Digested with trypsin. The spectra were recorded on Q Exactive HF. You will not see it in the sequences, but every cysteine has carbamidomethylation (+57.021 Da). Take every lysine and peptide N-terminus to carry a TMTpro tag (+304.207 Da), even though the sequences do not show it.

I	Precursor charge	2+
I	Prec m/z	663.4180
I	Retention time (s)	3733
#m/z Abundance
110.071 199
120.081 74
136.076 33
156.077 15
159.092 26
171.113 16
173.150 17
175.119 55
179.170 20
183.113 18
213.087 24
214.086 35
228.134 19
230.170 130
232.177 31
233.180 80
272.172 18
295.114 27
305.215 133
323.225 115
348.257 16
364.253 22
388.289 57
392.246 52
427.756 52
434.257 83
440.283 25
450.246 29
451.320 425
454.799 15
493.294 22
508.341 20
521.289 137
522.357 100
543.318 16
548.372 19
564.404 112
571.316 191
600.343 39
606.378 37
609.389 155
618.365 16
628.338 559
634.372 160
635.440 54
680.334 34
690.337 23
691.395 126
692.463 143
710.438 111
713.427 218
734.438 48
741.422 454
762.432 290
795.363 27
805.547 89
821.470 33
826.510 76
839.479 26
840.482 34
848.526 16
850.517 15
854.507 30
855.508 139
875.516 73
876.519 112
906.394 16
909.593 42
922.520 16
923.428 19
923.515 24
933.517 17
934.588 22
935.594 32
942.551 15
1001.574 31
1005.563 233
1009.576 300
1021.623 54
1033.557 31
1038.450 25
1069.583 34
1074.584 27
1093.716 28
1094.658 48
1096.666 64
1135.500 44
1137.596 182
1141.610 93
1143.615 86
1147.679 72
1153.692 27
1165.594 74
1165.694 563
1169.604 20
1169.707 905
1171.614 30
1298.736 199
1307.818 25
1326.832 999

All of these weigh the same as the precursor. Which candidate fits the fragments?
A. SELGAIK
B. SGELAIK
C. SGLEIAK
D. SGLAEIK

A, that is, SELGAIK.

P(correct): 99%
Peak annotations: 305.215: tag ion; 364.253: a1; 392.246: b1; 451.320: y1; 493.294: a2; 521.289: b2; 564.404: y2; 606.378: a3; 634.372: b3; 635.440: y3; 691.395: b4; 692.463: y4; 734.438: a5; 762.432: b5; 805.547: y5; 875.516: b6; 934.588: y6